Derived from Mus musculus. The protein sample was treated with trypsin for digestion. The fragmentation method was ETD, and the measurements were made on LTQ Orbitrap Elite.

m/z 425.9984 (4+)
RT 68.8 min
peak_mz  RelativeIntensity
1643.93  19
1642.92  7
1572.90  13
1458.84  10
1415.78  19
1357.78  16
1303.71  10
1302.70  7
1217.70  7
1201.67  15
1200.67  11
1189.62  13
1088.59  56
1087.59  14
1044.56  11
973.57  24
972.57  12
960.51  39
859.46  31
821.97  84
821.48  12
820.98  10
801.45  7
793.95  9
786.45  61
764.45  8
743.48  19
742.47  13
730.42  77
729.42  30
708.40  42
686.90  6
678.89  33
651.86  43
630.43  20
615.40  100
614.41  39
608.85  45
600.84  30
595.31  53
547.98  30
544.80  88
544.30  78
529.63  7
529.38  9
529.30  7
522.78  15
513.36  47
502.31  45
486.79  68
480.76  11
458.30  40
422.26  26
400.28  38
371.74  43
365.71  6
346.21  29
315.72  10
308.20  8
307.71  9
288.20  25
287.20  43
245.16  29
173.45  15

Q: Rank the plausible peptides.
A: VQTRLDETQTLLRK
Match probability: 99%

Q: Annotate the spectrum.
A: 245.16 = c2, 287.20 = z2, 288.20 = z2+1, 307.71 = z5^2+, 308.20 = c5^2+, 346.21 = c3, 365.71 = c6^2+, 371.74 = z6^2+, 400.28 = z3, 422.26 = z7^2+, 480.76 = c8^2+, 486.79 = z8^2+, 502.31 = c4, 513.36 = z4, 529.30 = z13^3+, 529.38 = y4, 529.63 = z13^3+ isotope, 544.30 = z9^2+, 544.80 = c9^2+, 595.31 = c10^2+, 600.84 = z10^2+, 614.41 = z5, 615.40 = c5, 630.43 = y5, 651.86 = c11^2+, 678.89 = z11^2+, 708.40 = c12^2+, 729.42 = z12^2+, 730.42 = c6, 742.47 = z6, 743.48 = z6+1, 786.45 = c13^2+, 859.46 = c7, 960.51 = c8, 972.57 = z8, 973.57 = z8+1, 1087.59 = z9, 1189.62 = c10, 1200.67 = z10, 1201.67 = z10 isotope, 1302.70 = c11, 1303.71 = c11 isotope, 1357.78 = z11+1, 1415.78 = c12, 1458.84 = z12+1